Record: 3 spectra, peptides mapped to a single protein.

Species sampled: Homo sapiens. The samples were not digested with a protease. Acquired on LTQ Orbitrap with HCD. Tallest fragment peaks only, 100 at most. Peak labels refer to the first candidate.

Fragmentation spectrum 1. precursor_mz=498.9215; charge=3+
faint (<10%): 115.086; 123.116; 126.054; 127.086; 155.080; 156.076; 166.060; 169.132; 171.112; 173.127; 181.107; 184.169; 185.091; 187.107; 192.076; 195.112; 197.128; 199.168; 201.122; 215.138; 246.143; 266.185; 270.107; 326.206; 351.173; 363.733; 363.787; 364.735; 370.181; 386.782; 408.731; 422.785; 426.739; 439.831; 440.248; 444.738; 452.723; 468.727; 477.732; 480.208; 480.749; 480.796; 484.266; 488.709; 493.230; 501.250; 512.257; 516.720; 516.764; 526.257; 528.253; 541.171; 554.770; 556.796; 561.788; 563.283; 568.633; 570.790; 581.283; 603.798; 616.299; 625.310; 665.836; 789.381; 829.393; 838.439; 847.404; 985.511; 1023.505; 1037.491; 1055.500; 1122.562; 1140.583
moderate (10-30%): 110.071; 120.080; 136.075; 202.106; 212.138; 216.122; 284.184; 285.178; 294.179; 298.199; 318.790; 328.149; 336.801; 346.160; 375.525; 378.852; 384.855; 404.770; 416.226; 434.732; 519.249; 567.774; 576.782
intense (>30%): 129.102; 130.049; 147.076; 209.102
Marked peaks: 147.08 = y_1 +Q, 246.14 = y_2 +V, 440.25 = y_4 +PP, 209.10 = b_2 +AH, 346.16 = b_3 +H, 493.23 = b_4 +F, 477.73 = b_8(2+), 1055.50 = b_9 +T, 528.25 = b_9(2+), 576.78 = b_10(2+) +P, 625.31 = b_11(2+) +P, 130.05 = y_1-NH3, 328.15 = b_3-H2O, 789.38 = b_7-H2O, 468.73 = b_8-H2O(2+), 1037.49 = b_9-H2O, 519.25 = b_9-H2O(2+), 567.77 = b_10-H2O(2+), 616.30 = b_11-H2O(2+), 665.84 = b_12-H2O(2+), 181.11 = a_2, 169.13 = internal PV-CO, 195.11 = internal PP, 197.13 = internal PV, 294.18 = internal PPV, 110.07 = imm(H), 120.08 = imm(F)
Putative peptide: AHHFGKEFTPPVQ [99%]

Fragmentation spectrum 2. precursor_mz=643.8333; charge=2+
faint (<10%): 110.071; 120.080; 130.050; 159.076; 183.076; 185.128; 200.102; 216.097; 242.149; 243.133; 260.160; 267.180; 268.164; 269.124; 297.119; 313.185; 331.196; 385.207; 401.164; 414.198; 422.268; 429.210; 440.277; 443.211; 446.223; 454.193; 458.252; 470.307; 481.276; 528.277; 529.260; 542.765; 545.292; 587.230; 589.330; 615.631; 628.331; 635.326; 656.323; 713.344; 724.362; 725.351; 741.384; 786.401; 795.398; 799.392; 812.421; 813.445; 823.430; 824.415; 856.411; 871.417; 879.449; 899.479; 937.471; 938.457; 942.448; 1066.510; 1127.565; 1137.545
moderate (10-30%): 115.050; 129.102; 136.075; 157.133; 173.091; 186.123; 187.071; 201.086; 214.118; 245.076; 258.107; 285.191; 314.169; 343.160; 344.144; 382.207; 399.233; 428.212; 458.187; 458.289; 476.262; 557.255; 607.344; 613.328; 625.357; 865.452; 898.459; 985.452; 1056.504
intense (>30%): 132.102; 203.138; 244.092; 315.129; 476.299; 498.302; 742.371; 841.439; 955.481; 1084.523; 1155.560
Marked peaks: 132.10 = y_1 +L, 203.14 = y_2 +A, 446.22 = y_5 +GGE, 545.29 = y_6 +V, 186.12 = b_2 +GK, 285.19 = b_3 +V, 399.23 = b_4 +N, 498.30 = b_5 +V, 613.33 = b_6 +D, 742.37 = b_7 +E, 841.44 = b_8 +V, 898.46 = b_9 +G, 955.48 = b_10 +G, 1084.52 = b_11 +E, 542.77 = b_11(2+), 1155.56 = b_12 +A, 185.13 = y_2-H2O, 314.17 = y_3-H2O, 428.21 = y_5-H2O, 656.32 = y_7-H2O, 985.45 = y_10-NH3, 267.18 = b_3-H2O, 268.16 = b_3-NH3, 382.21 = b_4-NH3, 481.28 = b_5-NH3, 724.36 = b_7-H2O, 725.35 = b_7-NH3, 823.43 = b_8-H2O, 824.42 = b_8-NH3, 937.47 = b_10-H2O, 938.46 = b_10-NH3, 1066.51 = b_11-H2O, 1137.55 = b_12-H2O, 470.31 = a_5, 813.45 = a_8, 1127.57 = a_12, 115.05 = internal GG, 159.08 = internal GE-CO, 173.09 = internal EA-CO, 183.08 = internal EA-H2O, 187.07 = internal GE, 201.09 = internal EA, 214.12 = internal VN, 244.09 = internal GGE, 245.08 = internal DE, 258.11 = internal GEA, 313.19 = internal VNV, 315.13 = internal GGEA, 343.16 = internal EVGG, 344.14 = internal VDE, 401.16 = internal DEVG, 443.21 = internal VDEV, 458.19 = internal NVDE
Putative peptide: GKVNVDEVGGEAL [99%]

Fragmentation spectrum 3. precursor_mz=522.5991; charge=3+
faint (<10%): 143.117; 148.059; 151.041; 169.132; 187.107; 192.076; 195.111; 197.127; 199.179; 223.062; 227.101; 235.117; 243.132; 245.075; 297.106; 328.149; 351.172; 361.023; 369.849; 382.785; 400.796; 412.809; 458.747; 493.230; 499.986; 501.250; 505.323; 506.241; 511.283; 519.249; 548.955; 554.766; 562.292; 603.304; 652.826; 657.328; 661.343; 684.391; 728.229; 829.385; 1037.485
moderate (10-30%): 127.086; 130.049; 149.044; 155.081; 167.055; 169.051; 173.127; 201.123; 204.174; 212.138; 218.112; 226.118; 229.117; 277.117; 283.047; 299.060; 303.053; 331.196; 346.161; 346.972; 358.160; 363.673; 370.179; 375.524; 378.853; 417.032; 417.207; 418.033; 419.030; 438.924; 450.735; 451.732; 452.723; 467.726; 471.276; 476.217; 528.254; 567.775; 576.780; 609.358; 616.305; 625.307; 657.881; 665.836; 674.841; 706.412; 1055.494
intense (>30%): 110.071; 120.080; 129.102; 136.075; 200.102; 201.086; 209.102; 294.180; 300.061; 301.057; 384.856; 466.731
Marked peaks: 218.11 = y_2 +QA, 511.28 = y_5 +PPV, 209.10 = b_2 +AH, 346.16 = b_3 +H, 493.23 = b_4 +F, 1055.49 = b_9, 528.25 = b_9(2+), 576.78 = b_10(2+) +P, 625.31 = b_11(2+) +P, 674.84 = b_12(2+) +V, 200.10 = y_2-H2O, 201.09 = y_2-NH3, 328.15 = b_3-H2O, 1037.49 = b_9-H2O, 519.25 = b_9-H2O(2+), 567.78 = b_10-H2O(2+), 616.31 = b_11-H2O(2+), 665.84 = b_12-H2O(2+), 294.18 = internal PPV, 110.07 = imm(H), 120.08 = imm(F)
Putative peptide: AHHFGKEFTPPVQA [99%]

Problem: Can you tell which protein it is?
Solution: Hemoglobin subunit beta (HBB, P68871).

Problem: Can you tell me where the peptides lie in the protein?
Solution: GKVNVDEVGGEAL (17-29), AHHFGKEFTPPVQ (116-128), AHHFGKEFTPPVQA (116-129).

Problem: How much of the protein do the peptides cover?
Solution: 18% coverage, from 27 of 147 residues.